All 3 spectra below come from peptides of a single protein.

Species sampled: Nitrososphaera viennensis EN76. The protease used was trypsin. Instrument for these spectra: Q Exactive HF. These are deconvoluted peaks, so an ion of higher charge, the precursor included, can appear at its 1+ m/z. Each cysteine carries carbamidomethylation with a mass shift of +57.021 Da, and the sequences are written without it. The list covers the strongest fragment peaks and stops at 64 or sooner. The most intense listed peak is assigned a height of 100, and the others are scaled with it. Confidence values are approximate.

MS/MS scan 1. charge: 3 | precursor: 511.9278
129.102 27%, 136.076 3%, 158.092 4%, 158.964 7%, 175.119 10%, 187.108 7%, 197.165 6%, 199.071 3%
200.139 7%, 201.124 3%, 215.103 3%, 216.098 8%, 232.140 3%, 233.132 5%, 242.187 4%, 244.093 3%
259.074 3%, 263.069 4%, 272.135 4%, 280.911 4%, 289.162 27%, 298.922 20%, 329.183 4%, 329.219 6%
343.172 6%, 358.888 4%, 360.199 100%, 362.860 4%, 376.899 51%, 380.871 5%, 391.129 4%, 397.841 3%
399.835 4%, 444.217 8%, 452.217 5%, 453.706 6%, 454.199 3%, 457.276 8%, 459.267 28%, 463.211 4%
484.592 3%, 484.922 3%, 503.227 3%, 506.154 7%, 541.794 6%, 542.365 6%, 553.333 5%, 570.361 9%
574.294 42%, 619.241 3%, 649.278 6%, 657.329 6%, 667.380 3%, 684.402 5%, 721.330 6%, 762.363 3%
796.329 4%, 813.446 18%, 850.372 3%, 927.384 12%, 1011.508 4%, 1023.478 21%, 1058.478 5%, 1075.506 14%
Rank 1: KLSQINEM(+15.99)DVAGGR
How sure: 99%
Identified fragments:
175.119,y1
232.140,y2
289.162,y3
360.199,y4
459.267,y5
574.294,y6
721.330,y7
850.372,y8
242.187,b2
329.219,b3
457.276,b4
570.361,b5
684.402,b6
813.446,b7
1075.506,b9
158.092,y1-NH3
272.135,y3-NH3
343.172,y4-NH3
657.329,y7-CH4SO
553.333,b5-NH3
667.380,b6-NH3
1011.508,b9-CH4SO
1058.478,b9-NH3
542.365,a5
187.108,internal DV-CO
201.124,internal LS
215.103,internal DV
216.098,internal SQ
244.093,internal NE
263.069,internal M(+15.99)D
329.183,internal LSQ
391.129,internal NEM(+15.99)
506.154,internal NEM(+15.99)D

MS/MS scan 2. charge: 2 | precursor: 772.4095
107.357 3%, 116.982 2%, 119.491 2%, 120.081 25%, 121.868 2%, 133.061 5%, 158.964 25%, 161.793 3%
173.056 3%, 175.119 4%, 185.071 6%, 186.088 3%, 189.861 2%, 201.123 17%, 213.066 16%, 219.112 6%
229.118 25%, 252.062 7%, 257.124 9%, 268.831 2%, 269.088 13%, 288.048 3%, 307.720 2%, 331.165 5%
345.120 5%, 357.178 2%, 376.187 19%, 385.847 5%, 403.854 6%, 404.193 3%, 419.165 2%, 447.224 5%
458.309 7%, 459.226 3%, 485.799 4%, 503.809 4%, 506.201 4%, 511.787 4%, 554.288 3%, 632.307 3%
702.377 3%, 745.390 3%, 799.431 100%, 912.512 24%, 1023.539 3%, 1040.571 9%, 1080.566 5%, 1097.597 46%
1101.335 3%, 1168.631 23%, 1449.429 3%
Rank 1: DLFAGQLPEDIVAR
How sure: 99%
Identified fragments:
175.119,y1
458.309,y4
702.377,y6
799.431,y7
912.512,y8
1040.571,y9
1097.597,y10
1168.631,y11
229.118,b2
376.187,b3
447.224,b4
632.307,b6
745.390,b7
1023.539,y9-NH3
511.787,y9-H2O 2+
1080.566,y10-NH3
201.123,a2
186.088,internal GQ
219.112,internal FA
257.124,internal AGQ
404.193,internal FAGQ
120.081,imm(F)

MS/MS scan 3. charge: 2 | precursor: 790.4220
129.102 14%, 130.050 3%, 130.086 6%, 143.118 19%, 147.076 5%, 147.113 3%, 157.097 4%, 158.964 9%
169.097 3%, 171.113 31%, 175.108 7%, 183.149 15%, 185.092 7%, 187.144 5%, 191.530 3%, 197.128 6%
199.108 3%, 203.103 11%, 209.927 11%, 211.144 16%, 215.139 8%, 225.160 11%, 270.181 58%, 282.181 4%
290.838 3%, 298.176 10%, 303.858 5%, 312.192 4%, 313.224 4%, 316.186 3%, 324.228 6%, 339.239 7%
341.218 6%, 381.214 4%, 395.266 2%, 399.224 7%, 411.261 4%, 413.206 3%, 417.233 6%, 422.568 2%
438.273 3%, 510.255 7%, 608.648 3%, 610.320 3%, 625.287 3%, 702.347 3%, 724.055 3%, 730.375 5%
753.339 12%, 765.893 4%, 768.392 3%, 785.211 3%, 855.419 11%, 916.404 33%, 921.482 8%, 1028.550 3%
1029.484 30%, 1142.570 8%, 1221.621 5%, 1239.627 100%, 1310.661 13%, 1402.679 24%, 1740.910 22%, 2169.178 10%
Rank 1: GIVAPLLYQDFSEK
How sure: 99%
Identified fragments:
147.113,y1
510.255,y4
625.287,y5
753.339,y6
916.404,y7
1029.484,y8
1142.570,y9
1239.627,y10
1310.661,y11
171.113,b2
270.181,b3
341.218,b4
438.273,b5
129.102,y1-H2O
130.086,y1-NH3
1221.621,y10-H2O
143.118,a2
313.224,a4
169.097,internal AP
183.149,internal PL-CO
211.144,internal PL
282.181,internal APL
324.228,internal PLL
395.266,internal APLL
730.375,internal PLLYQD

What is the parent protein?
Putative radical SAM domain protein (NVIE_007950, A0A060HI89).

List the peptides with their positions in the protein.
KLSQINEMDVAGGR (321-334), GIVAPLLYQDFSEK (417-430), DLFAGQLPEDIVAR (499-512).

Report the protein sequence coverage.
8% coverage, from 42 of 527 residues.